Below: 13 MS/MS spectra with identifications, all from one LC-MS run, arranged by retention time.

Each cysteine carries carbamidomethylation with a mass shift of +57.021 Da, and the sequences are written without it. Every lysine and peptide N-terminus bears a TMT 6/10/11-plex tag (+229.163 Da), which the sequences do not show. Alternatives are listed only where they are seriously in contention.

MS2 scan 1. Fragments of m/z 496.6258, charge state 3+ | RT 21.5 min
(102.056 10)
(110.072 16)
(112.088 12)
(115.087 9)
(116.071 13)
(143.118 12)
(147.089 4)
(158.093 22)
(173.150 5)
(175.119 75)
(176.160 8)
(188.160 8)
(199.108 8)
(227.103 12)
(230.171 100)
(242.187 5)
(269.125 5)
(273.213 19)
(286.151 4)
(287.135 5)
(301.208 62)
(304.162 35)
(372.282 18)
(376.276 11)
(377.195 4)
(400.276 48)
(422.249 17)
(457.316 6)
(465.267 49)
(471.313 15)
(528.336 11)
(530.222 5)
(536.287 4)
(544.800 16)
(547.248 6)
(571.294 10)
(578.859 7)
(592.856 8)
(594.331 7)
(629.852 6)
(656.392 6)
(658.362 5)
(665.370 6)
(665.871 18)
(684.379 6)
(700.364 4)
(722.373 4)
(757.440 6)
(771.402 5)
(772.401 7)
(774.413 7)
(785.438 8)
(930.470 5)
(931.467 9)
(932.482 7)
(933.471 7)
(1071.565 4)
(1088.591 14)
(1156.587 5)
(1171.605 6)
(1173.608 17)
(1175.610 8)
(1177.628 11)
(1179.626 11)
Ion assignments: {"cleaved tag": 230.171, "y(1)": 175.119, "b(1)": 301.208, "b(2)": 400.276, "y(2)": 304.162, "y(1)-NH3": 158.093, "a(1)": 273.213, "a(2)": 372.282, "y(7)++": 544.800, "b(5)++": 471.313, "y(7)": 1088.591, "imm(R-NH3)": 112.088, "b(6)++": 528.336, "imm(E)": 102.056, "b(7)++": 592.856, "internal-PSKNE": 785.438, "y(8)++": 594.331, "internal-PSKN": 656.392, "y(4)": 547.248, "y(4)-NH3": 530.222, "y(2)-NH3": 287.135, "y(2)-H2O": 286.151, "y(7)-NH3": 1071.565, "y(7)-NH3++": 536.287}
Ranked matches:
* AVPSKNEER (confidence 99%)
Matched intensity: 58%
Cleavages seen: 6 of 8
Residues whose order the peaks leave open: P3-K5

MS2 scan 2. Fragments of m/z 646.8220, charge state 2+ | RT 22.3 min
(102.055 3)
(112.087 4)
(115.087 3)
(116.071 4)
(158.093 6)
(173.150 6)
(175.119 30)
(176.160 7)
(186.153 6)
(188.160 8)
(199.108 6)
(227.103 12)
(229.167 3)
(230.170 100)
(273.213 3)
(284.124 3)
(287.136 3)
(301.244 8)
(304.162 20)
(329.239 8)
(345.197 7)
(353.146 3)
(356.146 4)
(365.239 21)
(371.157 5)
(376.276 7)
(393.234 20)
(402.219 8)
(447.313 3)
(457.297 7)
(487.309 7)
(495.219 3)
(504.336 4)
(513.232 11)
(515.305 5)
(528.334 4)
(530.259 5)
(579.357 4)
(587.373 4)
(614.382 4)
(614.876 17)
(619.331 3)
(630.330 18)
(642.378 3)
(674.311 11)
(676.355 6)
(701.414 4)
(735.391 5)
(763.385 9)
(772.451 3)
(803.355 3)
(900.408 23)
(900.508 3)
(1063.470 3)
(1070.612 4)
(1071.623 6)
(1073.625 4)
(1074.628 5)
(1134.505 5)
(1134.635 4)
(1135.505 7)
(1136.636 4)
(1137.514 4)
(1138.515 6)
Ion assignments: {"cleaved tag": 230.170, "y(1)": 175.119, "y(8)": 900.408, "a(1)": 365.239, "b(1)": 393.234, "y(2)": 304.162, "y(6)": 674.311, "y(4)-NH3": 513.232, "b(5)": 763.385, "y(1)-NH3": 158.093, "b(4)": 676.355, "internal-PEGS": 371.157, "a(5)": 735.391, "y(4)": 530.259, "imm(R-NH3)": 112.087, "internal-PEE": 356.146, "internal-PEG": 284.124, "y(7)": 803.355, "b(3)": 619.331, "y(2)-NH3": 287.136, "imm(E)": 102.055}
Ranked matches:
* YPEGSPEER (confidence 99%)
Matched intensity: 54%
Cleavages seen: 7 of 8
Residues whose order the peaks leave open: P6-E7

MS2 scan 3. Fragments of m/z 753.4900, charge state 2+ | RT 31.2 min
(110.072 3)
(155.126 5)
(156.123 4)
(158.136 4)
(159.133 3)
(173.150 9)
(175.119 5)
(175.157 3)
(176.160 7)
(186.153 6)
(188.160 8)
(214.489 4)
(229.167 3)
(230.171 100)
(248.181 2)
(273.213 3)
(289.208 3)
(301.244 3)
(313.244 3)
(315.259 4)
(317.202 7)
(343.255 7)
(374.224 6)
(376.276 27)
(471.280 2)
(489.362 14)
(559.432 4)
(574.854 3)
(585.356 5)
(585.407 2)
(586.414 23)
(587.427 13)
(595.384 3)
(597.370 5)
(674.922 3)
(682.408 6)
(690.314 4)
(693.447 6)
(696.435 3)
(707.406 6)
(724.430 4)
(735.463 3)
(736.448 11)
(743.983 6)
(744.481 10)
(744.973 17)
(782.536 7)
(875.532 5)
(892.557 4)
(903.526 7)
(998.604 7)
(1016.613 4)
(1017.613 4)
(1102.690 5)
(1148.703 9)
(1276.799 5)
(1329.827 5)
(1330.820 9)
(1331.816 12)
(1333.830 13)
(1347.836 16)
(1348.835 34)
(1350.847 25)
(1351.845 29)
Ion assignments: {"cleaved tag": 230.171, "y(1)": 376.276, "y(3)": 586.414, "p-NH3++": 744.973, "y(2)": 489.362, "p-H2O++": 744.481, "y(5)": 782.536, "b(1)": 317.202, "b(7)-NH3": 903.526, "b(2)": 374.224, "b(5)-NH3": 707.406, "b(5)": 724.430, "b(8)": 1017.613, "y(9)++": 595.384, "a(5)": 696.435, "a(1)": 289.208, "b(3)": 471.280}
Ranked matches:
* SGPPRPVPLK (confidence 90%)
Matched intensity: 42%
Cleavages seen: 7 of 9
Residues whose order the peaks leave open: P4-R5, P6-V7

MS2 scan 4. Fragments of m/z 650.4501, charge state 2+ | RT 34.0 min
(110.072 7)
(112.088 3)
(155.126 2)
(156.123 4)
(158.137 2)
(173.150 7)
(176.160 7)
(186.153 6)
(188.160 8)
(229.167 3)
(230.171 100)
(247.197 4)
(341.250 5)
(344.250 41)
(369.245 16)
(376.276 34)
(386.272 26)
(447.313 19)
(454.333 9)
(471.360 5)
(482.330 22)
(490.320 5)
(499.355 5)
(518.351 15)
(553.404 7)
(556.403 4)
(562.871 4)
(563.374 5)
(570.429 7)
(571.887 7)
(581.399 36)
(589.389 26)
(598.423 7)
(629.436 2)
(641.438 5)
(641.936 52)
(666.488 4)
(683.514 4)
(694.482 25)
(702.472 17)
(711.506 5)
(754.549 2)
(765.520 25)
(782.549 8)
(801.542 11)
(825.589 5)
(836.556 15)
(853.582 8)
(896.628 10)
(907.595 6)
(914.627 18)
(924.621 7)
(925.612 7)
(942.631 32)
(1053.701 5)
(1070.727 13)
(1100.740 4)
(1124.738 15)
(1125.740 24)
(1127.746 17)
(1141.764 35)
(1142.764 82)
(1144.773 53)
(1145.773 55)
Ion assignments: {"cleaved tag": 230.171, "p-NH3++": 641.936, "b(3)-NH3": 581.399, "y(1)": 376.276, "b(1)": 386.272, "y(4)": 589.389, "b(4)-NH3": 694.482, "b(5)-NH3": 765.520, "b(2)-NH3": 482.330, "y(2)": 447.313, "y(7)": 914.627, "y(5)": 702.472, "y(3)": 518.351, "b(6)-NH3": 836.556, "y(6)": 801.542, "a(7)": 896.628, "b(6)": 853.582, "b(5)": 782.549, "b(7)": 924.621, "a(3)": 570.429, "b(3)": 598.423, "b(7)-NH3": 907.595, "a(6)": 825.589, "a(2)": 471.360, "b(4)": 711.506, "p-H2O++": 641.438, "b(2)": 499.355, "a(4)": 683.514, "imm(R-NH3)": 112.088, "a(5)": 754.549}
Ranked matches:
* RLVIAAAK (confidence 95%)
Matched intensity: 51%
Cleavages seen: 7 of 7
Residues whose order the peaks leave open: none

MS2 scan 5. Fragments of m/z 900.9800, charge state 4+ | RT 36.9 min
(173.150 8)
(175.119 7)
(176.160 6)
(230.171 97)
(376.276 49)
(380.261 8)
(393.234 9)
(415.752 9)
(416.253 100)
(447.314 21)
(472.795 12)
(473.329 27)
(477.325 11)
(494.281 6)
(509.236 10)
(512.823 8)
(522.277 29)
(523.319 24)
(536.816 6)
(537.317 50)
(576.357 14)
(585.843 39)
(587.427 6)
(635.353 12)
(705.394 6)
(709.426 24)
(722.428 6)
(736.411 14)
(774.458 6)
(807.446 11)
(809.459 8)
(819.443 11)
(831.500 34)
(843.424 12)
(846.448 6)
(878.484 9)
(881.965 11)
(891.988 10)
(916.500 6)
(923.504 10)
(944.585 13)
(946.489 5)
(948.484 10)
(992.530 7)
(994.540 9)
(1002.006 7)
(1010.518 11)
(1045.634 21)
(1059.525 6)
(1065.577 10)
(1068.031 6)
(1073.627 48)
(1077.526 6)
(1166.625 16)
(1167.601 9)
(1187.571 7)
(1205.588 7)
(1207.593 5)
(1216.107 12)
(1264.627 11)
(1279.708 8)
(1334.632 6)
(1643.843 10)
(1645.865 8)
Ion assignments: {"b(3)++": 416.253, "cleaved tag": 230.171, "b(5)++": 537.317, "y(1)": 376.276, "b(5)": 1073.627, "b(6)++": 585.843, "b(3)": 831.500, "y(2)": 447.314, "a(5)": 1045.634, "y(3)": 576.357, "b(4)": 944.585, "b(4)++": 472.795, "y(17)++": 1216.107, "y(18)+++": 843.424, "y(18)++": 1264.627, "y(11)++": 881.965, "y(13)++": 1010.518, "y(5)": 819.443, "y(6)": 948.484, "internal-PPAQD": 509.236, "y(13)-NH3++": 1002.006, "y(8)": 1205.588, "y(8)-H2O": 1187.571, "y(7)": 1077.526, "y(14)++": 1068.031, "y(10)++": 846.448, "y(4)": 705.394, "y(7)-H2O": 1059.525, "y(9)": 1334.632, "b(1)": 587.427, "y(17)-NH3++": 1207.593, "y(12)++": 946.489}
Ranked matches:
* KEDLEPPAQDQEAKEQEENEEAK (confidence 99%)
Matched intensity: 65%
Cleavages seen: 19 of 22
Residues whose order the peaks leave open: E2-D3, P7-Q9
Probably co-isolated: YEITAANSSGTTK (2+, m/z 900.99): y(2) 477.325, b(2) 522.277, y(5) 722.428, b(4) 736.411, b(5) 807.446, y(6) 809.459, b(6) 878.484, y(7) 923.504, b(7) 992.530, y(8) 994.540, y(9) 1065.577, y(10) 1166.625, y(11) 1279.708

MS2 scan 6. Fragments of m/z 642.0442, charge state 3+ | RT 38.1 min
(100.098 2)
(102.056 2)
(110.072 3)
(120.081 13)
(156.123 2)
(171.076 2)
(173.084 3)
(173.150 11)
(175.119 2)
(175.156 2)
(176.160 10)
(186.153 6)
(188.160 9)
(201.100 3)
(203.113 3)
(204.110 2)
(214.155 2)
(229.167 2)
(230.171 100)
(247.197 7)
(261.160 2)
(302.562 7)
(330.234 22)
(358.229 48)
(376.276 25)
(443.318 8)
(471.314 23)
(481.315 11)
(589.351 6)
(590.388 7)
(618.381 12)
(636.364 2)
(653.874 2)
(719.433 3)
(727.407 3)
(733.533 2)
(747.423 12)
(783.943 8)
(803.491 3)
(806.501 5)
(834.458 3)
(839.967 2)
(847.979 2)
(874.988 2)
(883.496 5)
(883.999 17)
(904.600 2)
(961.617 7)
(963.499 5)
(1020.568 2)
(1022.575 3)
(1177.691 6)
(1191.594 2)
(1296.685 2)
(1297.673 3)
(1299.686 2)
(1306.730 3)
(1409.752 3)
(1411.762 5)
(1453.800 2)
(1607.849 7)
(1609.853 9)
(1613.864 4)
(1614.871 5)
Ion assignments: {"cleaved tag": 230.171, "b(1)": 358.229, "y(1)": 376.276, "b(2)": 471.314, "a(1)": 330.234, "imm(F)": 120.081, "b(4)": 747.423, "b(3)": 618.381, "y(5)++": 481.315, "a(2)": 443.318, "y(10)++": 783.943, "y(5)": 961.617, "a(3)": 590.388, "y(7)": 1177.691, "y(7)++": 589.351, "b(6)": 963.499, "b(5)": 834.458, "a(4)": 719.433, "y(8)": 1306.730, "y(9)++": 727.407, "internal-LF": 261.160, "imm(E)": 102.056, "y(8)++": 653.874, "y(2)": 733.533, "b(9)": 1191.594, "y(4)": 904.600, "y(9)": 1453.800, "p-NH3+++": 636.364}
Ranked matches:
* QLFESEGGNKK (confidence 99%)
Matched intensity: 68%
Cleavages seen: 9 of 10
Residues whose order the peaks leave open: G8-N9

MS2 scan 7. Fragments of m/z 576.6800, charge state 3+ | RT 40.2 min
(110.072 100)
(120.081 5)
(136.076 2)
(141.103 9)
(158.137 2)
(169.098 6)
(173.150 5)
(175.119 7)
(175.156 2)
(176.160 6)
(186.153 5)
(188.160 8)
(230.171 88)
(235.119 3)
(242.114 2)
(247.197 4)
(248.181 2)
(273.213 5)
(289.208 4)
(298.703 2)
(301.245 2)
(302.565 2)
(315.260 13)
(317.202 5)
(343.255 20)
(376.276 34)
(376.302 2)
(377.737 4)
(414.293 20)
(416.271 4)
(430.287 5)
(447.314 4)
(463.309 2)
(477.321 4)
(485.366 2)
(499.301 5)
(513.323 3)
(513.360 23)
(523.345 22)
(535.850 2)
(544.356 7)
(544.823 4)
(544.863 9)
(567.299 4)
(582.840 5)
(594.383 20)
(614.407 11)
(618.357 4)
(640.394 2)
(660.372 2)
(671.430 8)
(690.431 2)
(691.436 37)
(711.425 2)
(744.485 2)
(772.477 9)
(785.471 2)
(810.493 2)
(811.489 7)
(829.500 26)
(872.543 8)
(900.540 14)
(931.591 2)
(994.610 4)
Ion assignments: {"imm(H)": 110.072, "cleaved tag": 230.171, "y(4)": 691.436, "y(1)": 376.276, "b(7)": 829.500, "b(3)": 513.360, "y(2)": 523.345, "b(1)": 343.255, "b(2)": 414.293, "y(3)": 594.383, "b(8)": 900.540, "a(1)": 315.260, "b(4)": 614.407, "internal-PA-CO": 141.103, "b(6)": 772.477, "b(5)": 671.430, "a(8)": 872.543, "b(7)-H2O": 811.489, "internal-PA": 169.098, "imm(F)": 120.081, "internal-HP": 235.119, "a(6)": 744.485, "a(3)": 485.366}
Ranked matches:
* IAVTGTGAHPAFK (confidence 99%)
Matched intensity: 76%
Cleavages seen: 12 of 12
Residues whose order the peaks leave open: none

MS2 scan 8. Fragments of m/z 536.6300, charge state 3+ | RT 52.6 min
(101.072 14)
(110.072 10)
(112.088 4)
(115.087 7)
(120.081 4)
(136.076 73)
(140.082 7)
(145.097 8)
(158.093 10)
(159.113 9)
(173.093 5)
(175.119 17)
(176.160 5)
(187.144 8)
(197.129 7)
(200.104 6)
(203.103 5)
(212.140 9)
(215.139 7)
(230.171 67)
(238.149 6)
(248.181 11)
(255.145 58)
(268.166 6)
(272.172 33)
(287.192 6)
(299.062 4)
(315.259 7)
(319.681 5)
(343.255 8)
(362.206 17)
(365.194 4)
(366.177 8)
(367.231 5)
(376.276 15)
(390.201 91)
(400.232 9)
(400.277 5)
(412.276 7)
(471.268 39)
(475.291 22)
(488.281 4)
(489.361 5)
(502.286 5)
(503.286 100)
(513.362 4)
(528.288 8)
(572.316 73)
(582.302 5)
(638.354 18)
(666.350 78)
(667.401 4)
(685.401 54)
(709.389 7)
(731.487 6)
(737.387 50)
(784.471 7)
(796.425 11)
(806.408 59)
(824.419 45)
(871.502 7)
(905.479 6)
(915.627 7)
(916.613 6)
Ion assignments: {"b(2)": 503.286, "b(1)": 390.201, "b(3)": 666.350, "imm(Y)": 136.076, "y(5)": 572.316, "cleaved tag": 230.171, "b(5)-H2O": 806.408, "y(2)-NH3": 255.145, "y(6)": 685.401, "b(4)": 737.387, "b(5)": 824.419, "y(4)": 471.268, "y(2)": 272.172, "a(2)": 475.291, "a(3)": 638.354, "a(1)": 362.206, "y(1)": 175.119, "imm(Q)": 101.072, "a(5)": 796.425, "y(1)-NH3": 158.093, "y(3)": 400.232, "internal-LT-CO": 187.144, "internal-TA-CO": 145.097, "internal-LT-H2O": 197.129, "y(7)": 784.471, "internal-LT": 215.139, "y(8)": 871.502, "a(4)": 709.389, "internal-AQ": 200.104, "b(6)-H2O": 905.479, "internal-TA": 173.093, "imm(R-NH3)": 112.088}
Ranked matches:
* CLYASVLTAQPR (confidence 90%)
Matched intensity: 83%
Cleavages seen: 11 of 11
Residues whose order the peaks leave open: none

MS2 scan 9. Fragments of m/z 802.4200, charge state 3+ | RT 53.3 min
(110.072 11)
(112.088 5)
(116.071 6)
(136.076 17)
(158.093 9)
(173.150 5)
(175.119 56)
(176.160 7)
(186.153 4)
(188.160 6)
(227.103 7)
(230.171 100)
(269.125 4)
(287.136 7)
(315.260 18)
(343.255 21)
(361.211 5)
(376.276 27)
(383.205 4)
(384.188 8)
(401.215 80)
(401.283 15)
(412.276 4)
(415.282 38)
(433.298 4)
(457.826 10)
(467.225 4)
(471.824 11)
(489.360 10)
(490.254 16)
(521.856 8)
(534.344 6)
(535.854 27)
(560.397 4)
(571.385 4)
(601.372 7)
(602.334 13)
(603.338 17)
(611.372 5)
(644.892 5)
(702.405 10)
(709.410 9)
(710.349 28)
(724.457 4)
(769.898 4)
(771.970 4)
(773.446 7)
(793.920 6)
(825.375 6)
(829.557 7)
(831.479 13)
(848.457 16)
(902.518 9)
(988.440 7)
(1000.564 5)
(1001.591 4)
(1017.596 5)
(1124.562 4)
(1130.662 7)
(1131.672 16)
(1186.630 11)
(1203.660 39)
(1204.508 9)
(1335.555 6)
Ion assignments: {"cleaved tag": 230.171, "y(1)": 175.119, "b(3)++": 415.282, "y(6)": 710.349, "b(5)++": 535.854, "b(1)": 343.255, "a(1)": 315.260, "imm(Y)": 136.076, "b(10)++": 848.457, "b(4)++": 471.824, "y(10)": 1204.508, "y(1)-NH3": 158.093, "b(8)++": 709.410, "y(2)-NH3": 287.136, "b(6)++": 601.372, "y(8)": 988.440, "b(3)": 829.557, "y(11)": 1335.555, "y(7)": 825.375, "imm(R-NH3)": 112.088, "b(7)++": 644.892, "y(3)": 467.225}
Ranked matches:
* LKEIQMSEYDAATYER (confidence 99%)
Matched intensity: 48%
Cleavages seen: 11 of 15
Residues whose order the peaks leave open: K2-E3, A11-T13, Y14-E15

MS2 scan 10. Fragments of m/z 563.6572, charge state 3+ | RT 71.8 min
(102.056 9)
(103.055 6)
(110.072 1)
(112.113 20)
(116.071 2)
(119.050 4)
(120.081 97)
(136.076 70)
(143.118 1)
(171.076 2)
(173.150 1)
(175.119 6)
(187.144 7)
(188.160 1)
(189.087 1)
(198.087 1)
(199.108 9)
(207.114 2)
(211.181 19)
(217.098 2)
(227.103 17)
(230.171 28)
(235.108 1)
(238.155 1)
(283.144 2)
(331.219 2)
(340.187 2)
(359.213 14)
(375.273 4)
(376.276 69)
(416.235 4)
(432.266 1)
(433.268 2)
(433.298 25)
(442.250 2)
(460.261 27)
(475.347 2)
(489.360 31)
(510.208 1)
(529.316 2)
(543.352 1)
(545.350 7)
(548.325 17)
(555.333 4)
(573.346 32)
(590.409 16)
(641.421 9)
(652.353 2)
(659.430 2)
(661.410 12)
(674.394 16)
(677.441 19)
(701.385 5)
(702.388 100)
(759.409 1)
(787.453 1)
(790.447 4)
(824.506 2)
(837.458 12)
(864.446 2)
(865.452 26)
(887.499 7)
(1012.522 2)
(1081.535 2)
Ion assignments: {"b(4)": 702.388, "imm(F)": 120.081, "imm(Y)": 136.076, "y(1)": 376.276, "b(3)": 573.346, "y(2)": 489.360, "cleaved tag": 230.171, "b(2)": 460.261, "b(5)": 865.452, "y(4)": 677.441, "y(3)": 590.409, "a(4)": 674.394, "b(1)": 359.213, "a(5)": 837.458, "imm(E)": 102.056, "a(3)": 545.350, "b(3)-H2O": 555.333, "internal-ST-H2O": 171.076, "internal-FS-H2O": 217.098, "y(5)": 824.506, "b(6)": 1012.522, "b(2)-H2O": 442.250, "b(7)-H2O": 1081.535, "y(4)-H2O": 659.430, "internal-FS-CO": 207.114, "a(1)": 331.219, "internal-FS": 235.108, "internal-ST": 189.087, "a(2)": 432.266}
Ranked matches:
* ETLEYFSTLK (confidence 99%)
Matched intensity: 75%
Cleavages seen: 9 of 9
Residues whose order the peaks leave open: none

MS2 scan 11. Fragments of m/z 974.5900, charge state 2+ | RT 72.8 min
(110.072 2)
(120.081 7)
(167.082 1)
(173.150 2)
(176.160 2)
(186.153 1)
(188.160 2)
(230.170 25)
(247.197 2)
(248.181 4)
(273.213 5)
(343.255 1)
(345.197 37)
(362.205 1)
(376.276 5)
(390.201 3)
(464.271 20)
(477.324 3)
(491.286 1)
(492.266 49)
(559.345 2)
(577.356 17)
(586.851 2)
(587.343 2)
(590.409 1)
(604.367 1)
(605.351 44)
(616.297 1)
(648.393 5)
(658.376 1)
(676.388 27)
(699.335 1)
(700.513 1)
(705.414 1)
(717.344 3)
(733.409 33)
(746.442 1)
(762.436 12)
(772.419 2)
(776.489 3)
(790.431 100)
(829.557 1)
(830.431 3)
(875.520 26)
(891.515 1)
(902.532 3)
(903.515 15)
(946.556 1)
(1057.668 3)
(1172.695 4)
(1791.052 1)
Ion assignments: {"cleaved tag": 230.170, "y(1)": 376.276, "b(6)": 1172.695, "y(4)": 776.489, "b(5)": 1057.668, "y(2)": 477.324, "b(6)++": 586.851, "b(3)": 829.557, "b(2)": 700.513, "b(1)": 343.255, "y(3)": 590.409, "y(5)": 891.515}
Ranked matches:
* LKELDDWLTK (confidence 90%)
Matched intensity: 10%
Cleavages seen: 8 of 9
Residues whose order the peaks leave open: L4-D5

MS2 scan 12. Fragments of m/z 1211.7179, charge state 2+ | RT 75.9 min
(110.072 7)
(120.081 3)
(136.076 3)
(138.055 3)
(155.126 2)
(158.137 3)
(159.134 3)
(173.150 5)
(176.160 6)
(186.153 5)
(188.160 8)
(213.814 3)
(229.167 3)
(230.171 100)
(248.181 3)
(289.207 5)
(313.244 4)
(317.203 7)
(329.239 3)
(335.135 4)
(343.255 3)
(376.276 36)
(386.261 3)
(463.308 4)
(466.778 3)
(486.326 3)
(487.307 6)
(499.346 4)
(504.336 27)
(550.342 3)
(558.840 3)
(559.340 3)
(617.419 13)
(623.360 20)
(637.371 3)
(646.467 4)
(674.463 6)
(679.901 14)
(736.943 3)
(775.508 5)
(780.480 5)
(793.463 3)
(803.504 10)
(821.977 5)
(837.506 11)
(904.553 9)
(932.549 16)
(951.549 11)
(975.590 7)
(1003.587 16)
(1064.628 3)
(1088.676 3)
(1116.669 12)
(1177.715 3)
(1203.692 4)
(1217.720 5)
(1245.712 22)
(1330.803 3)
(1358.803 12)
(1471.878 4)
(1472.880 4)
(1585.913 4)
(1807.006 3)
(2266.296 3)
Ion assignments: {"cleaved tag": 230.171, "y(1)": 376.276, "y(2)": 504.336, "b(7)": 1245.712, "b(7)++": 623.360, "b(5)": 1003.587, "b(4)": 932.549, "b(8)++": 679.901, "y(3)": 617.419, "b(6)": 1116.669, "b(8)": 1358.803, "y(5)": 837.506, "y(6)": 951.549, "b(3)": 803.504, "a(4)": 904.553, "b(1)": 317.203, "a(5)": 975.590, "y(2)-NH3": 487.307, "b(2)": 674.463, "a(7)": 1217.720, "a(3)": 775.508, "y(4)": 780.480, "a(1)": 289.207, "b(11)++": 821.977, "a(2)": 646.467, "y(11)-H2O": 1472.880, "b(10)": 1585.913, "internal-NGY": 335.135, "b(9)": 1471.878, "y(8)": 1177.715, "a(6)": 1088.676, "imm(Y)": 136.076, "y(7)": 1064.628, "a(8)": 1330.803, "y(2)-H2O": 486.326, "b(10)++": 793.463, "y(11)-H2O++": 736.943}
Ranked matches:
* SKEEALELINGYIQK (confidence 99%)
Matched intensity: 81%
Cleavages seen: 14 of 14
Residues whose order the peaks leave open: none

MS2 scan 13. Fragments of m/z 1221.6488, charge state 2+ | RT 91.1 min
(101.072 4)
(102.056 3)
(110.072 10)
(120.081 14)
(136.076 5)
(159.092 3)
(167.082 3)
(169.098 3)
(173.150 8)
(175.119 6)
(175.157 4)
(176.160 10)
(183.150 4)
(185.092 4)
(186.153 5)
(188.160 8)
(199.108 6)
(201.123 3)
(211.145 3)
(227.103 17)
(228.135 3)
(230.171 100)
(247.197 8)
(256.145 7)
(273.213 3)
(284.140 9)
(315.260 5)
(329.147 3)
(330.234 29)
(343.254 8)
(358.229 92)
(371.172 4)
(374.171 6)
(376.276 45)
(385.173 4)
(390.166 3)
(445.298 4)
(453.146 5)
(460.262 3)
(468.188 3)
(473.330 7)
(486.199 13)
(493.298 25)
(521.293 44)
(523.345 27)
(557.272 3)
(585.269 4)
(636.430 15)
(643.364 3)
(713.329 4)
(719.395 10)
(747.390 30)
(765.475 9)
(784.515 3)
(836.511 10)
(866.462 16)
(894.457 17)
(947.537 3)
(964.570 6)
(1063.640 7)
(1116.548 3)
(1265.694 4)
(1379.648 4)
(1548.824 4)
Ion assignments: {"cleaved tag": 230.171, "b(1)": 358.229, "y(1)": 376.276, "b(2)": 521.293, "b(4)": 747.390, "a(1)": 330.234, "y(2)": 523.345, "a(2)": 493.298, "b(5)": 894.457, "internal-PE": 227.103, "a(5)": 866.462, "y(3)": 636.430, "imm(F)": 120.081, "internal-PWSD": 486.199, "a(4)": 719.395, "y(5)": 836.511, "y(4)": 765.475, "internal-PW": 284.140, "y(7)": 1063.640, "internal-PW-CO": 256.145, "y(6)": 964.570, "internal-PE-CO": 199.108, "internal-PEF": 374.171, "imm(Y)": 136.076, "internal-PWSDV": 585.269, "internal-PWS": 371.172, "y(11)": 1548.824, "b(9)": 1379.648, "internal-PWSDVQ": 713.329, "imm(Q)": 101.072, "y(9)": 1265.694, "imm(E)": 102.056, "imm(W)": 159.092, "internal-QAE": 329.147, "internal-YPE": 390.166, "y(6)-NH3": 947.537, "internal-VQ": 228.135}
Ranked matches:
* QYPEFPWSDVQAEIFK (confidence 99%)
Matched intensity: 82%
Cleavages seen: 12 of 15
Residues whose order the peaks leave open: P3-E4, P6-W7, S8-D9

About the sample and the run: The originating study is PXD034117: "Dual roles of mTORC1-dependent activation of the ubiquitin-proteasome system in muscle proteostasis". Biological source: Mus musculus. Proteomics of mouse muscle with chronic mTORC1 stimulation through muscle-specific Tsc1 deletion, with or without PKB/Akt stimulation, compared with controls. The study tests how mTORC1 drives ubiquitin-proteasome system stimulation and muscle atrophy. Experimental condition: material: skeletal muscle. The enzyme used for digestion was trypsin. Instrument for these spectra: Q Exactive HF.